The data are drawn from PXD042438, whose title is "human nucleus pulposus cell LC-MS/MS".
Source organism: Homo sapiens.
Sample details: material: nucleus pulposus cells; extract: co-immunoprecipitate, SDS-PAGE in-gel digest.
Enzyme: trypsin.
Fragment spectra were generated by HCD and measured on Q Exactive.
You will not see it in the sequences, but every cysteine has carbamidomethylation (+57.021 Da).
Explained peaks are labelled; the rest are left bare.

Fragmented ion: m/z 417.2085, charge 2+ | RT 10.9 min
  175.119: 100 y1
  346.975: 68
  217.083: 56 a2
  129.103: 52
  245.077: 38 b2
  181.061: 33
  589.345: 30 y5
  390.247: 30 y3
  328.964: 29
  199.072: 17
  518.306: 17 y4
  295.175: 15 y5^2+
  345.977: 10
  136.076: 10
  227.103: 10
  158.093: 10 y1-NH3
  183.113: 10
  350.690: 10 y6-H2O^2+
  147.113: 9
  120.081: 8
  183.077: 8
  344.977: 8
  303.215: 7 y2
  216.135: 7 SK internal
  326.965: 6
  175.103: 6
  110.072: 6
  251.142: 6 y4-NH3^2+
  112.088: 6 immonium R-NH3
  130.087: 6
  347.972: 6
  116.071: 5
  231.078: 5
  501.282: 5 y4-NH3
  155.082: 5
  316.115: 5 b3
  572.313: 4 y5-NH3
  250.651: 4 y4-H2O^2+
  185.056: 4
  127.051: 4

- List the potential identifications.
  DEAQSKR
Assignment confidence: 0.99
Competing matches: -

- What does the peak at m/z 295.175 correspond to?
  m/z 295.175 = y5^2+; the last 5 residues (AQSKR), charge 2+.